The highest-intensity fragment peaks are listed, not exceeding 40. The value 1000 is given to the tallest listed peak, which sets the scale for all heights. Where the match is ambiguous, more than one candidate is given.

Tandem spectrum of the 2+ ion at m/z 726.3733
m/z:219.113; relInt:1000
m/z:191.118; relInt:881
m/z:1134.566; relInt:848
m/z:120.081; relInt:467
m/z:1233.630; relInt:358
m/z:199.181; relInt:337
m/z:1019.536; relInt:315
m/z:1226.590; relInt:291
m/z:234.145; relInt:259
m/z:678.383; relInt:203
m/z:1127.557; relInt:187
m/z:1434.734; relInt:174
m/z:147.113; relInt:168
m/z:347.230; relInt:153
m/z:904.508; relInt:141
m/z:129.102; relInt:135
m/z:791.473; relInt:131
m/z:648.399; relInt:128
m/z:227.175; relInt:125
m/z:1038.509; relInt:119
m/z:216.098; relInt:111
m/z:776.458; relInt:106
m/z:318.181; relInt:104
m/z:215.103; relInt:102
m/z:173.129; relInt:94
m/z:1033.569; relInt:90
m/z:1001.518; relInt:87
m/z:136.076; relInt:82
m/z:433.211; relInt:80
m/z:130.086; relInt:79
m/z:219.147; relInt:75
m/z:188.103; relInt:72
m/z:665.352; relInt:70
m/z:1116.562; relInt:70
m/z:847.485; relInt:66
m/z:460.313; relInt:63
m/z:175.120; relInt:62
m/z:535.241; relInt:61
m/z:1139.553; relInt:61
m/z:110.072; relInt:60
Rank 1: AFVDS(fo)GAQSTIISK
Assignment confidence: very likely
Competing matches: n/a
Elemental formula: C63H102N16O23
Backbone bonds with an ion: 11 of 13
Assignments: 120.08 immonium F, 129.10 y(1)-H2O, 130.09 y(1)-NH3, 147.11 y(1), 188.10 int. QS-CO, 191.12 a(2), 199.18 int. II-CO, 215.10 int. VD, 216.10 int. QS, 219.11 b(2), 227.18 int. II, 234.15 y(2), 318.18 b(3), 347.23 y(3), 433.21 b(4), 460.31 y(4), 648.40 y(6), 776.46 y(7), 847.49 y(8), 904.51 y(9), 1001.52 y(10)-H2O, 1019.54 y(10), 1116.56 y(11)-H2O, 1134.57 y(11), 1233.63 y(12)

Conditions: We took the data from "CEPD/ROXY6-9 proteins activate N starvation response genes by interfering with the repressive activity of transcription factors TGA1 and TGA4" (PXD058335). Species sampled: Arabidopsis thaliana. Sample conditions: strain: Col-0; material: root; treatment: biotin 150 µM, 1 h; extract: streptavidin pull-down of biotinylated proteins. Digestion of the proteins employed trypsin. These spectra were measured on Q Exactive HF. Multiply charged fragments may be listed at their singly charged m/z, since the data were charge-deconvoluted.